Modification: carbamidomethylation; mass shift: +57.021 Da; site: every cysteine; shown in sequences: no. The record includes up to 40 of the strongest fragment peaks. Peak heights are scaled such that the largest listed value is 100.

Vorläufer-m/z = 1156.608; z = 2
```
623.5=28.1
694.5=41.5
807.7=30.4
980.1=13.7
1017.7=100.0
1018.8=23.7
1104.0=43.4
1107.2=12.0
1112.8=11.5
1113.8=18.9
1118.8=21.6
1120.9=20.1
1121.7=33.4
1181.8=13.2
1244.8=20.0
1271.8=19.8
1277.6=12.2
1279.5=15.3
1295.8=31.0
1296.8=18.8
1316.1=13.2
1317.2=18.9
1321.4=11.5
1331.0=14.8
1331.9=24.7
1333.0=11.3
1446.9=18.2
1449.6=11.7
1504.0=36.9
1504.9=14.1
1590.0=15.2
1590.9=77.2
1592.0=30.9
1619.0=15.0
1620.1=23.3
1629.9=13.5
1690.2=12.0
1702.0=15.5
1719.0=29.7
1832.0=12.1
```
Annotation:
  623.5 y5
  694.5 y6
  807.7 y7
  1017.7 y9
  1244.8 y11
  1331.9 y12
  1446.9 y13
  1504.0 y14
  1590.9 y15
  1719.0 y16
  1832.0 y17
  1181.8 b11
  1295.8 b12
  1619.0 b15
  1690.2 b16
  1113.8 y10-H2O
  1702.0 y16-NH3
  1296.8 b12 isotope
  1333.0 y12 isotope
  1504.9 y14 isotope
  1592.0 y15 isotope
Candidate peptides:
#1 LYGFLQSGDSLNPLLASFFSK[+8.0142] [very strong, 99%]
PTMs: a heavy SILAC label on K21
Molecular formula: C103[13C]6H162N22[15N]2O31
Matched intensity: 63%
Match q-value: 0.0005
Protein's organism: Mus musculus
Observed mass: 2311.201 Da
Residues the ladder does not order: L1-F4, P13-L14, S17-K21

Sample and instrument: Biological source: Mus musculus. Sample conditions: material: embryonic stem cells; silac mix: empty vector IP (light) vs Tet1 FLAG IP (heavy). Protein digestion was performed with trypsin. Fragmentation was carried out by CID, with LTQ Orbitrap Velos as the instrument. MS2 resolution: low (0.5 m/z tolerance).